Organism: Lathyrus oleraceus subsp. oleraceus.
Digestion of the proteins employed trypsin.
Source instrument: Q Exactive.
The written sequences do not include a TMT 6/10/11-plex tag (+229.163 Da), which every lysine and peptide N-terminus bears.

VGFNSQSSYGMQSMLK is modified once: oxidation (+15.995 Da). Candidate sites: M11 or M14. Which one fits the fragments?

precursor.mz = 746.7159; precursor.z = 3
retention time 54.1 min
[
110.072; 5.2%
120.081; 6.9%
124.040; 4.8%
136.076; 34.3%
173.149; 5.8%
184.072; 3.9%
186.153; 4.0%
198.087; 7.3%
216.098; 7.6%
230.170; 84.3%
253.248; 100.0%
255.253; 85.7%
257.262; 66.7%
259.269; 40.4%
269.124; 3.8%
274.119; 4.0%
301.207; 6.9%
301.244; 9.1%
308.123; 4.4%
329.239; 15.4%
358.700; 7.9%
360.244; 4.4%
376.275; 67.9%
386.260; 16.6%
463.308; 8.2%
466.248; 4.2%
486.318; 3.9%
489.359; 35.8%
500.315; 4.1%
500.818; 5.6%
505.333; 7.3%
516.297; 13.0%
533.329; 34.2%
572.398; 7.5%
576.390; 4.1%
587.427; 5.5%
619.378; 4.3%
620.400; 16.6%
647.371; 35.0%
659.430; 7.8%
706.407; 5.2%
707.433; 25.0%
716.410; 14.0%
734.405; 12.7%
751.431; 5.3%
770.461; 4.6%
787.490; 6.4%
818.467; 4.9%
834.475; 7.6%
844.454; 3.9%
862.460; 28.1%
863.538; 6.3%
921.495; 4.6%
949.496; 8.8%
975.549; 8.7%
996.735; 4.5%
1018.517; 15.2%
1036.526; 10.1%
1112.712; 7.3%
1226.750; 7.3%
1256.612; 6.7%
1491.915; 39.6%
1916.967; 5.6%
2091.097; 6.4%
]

The site is M11: VGFNSQSSYGM[+15.9949]QSMLK. ion(s): y(3) at 620.400 and y(4) at 707.433 | fits: M11 | does not fit: M14.

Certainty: very high, 99%
Peak annotations: 120.081 Imm-F | 136.076 Imm-Y | 230.170 whole tag | 301.244 a(1) | 308.123 int. SYG | 329.239 b(1) | 376.275 y(1) | 386.260 b(2) | 489.359 y(2) | 505.333 a(3) | 533.329 b(3) | 619.378 a(4) | 620.400 y(3) | 647.371 b(4) | 706.407 a(5) | 707.433 y(4) | 734.405 b(5) | 818.467 y(5)-NH3 | 844.454 b(6)-H2O | 862.460 b(6) | 921.495 a(7) | 949.496 b(7) | 975.549 y(7)-CH4SO | 1018.517 b(8)-H2O | 1036.526 b(8) | 1256.612 b(10)